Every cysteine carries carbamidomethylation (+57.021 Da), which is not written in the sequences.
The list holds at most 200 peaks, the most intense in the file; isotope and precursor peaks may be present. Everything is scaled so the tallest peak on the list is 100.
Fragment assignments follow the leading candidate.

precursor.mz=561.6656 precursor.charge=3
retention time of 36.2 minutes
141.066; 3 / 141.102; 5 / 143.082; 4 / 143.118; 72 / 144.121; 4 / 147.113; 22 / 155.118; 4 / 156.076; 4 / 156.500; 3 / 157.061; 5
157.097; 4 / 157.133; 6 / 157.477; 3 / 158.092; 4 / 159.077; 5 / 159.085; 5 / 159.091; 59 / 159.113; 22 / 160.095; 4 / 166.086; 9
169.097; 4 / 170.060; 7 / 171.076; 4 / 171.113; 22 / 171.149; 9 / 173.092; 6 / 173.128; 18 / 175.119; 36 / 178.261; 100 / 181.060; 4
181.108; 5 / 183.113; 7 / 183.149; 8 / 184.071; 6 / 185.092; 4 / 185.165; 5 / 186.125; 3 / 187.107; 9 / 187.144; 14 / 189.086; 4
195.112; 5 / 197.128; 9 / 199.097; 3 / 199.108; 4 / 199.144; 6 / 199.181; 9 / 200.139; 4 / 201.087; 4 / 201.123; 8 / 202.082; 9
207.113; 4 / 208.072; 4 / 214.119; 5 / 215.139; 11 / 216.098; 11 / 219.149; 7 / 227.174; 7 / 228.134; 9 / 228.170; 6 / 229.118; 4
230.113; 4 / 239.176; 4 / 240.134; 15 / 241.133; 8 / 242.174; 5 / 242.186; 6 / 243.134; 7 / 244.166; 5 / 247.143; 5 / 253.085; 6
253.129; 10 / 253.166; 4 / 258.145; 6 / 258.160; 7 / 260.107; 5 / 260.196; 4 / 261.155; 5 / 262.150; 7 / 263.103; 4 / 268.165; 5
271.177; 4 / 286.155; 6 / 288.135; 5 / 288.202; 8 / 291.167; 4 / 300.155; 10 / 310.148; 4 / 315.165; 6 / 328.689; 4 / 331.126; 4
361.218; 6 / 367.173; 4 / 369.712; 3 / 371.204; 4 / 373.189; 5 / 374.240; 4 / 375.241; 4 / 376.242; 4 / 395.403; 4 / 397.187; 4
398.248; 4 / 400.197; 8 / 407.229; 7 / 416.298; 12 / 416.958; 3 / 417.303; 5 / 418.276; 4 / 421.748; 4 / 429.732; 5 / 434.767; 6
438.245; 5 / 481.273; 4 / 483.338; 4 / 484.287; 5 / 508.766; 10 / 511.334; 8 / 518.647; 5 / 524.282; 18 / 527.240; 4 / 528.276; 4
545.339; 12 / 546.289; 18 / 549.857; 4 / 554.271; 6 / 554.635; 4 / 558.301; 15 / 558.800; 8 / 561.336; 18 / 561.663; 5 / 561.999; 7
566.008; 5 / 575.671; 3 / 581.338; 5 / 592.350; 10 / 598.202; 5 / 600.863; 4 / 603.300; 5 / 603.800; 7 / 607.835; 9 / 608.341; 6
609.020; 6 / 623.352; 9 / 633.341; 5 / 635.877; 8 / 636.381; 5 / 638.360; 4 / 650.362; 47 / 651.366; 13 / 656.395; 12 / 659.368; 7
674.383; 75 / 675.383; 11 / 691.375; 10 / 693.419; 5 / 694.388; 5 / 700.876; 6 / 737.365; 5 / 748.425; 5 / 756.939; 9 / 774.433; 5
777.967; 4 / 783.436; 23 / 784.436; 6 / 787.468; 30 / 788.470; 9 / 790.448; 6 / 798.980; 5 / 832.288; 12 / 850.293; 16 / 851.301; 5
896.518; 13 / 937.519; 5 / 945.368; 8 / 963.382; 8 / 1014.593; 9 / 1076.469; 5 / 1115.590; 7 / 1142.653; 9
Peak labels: 147.11 y1, 416.30 y3, 545.34 y4, 674.38 y5, 787.47 y6, 1014.59 y8, 1142.65 y9, 635.88 y10^2, 756.94 y12^2, 171.11 b2, 300.16 b3, 783.44 b7, 896.52 b8, 200.14 y3-NH3^2, 328.69 y5-H2O^2, 748.43 y12-NH3^2, 143.12 a2, 561.66 precursor^3, 371.20 KQN internal, 484.29 LKQN internal, 528.28 EELR internal, 144.12 a2 M+1, 417.30 y3 M+1, 562.00 precursor^3 M+1, 636.38 y10^2 M+1, 675.38 y5 M+1, 784.44 b7 M+1, 788.47 y6 M+1
Interpretation: GLELKQNLIEELRK - 0.99
Modifications: none; Elemental formula: C74H131N21O23; Theoretical neutral mass: 1681.9727 Da; Mass error: +1.4 ppm; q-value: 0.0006; Source protein: mRNA turnover protein 4 homolog (MRTO4, Q9UKD2); Residues: 19-32; Species: Homo sapiens; Neutral mass: 1681.975 Da; Residues the ladder does not order: G1-L2, L12-R13

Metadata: The sample comes from Homo sapiens. The protease used was trypsin. These are HCD spectra acquired on Orbitrap Fusion Lumos.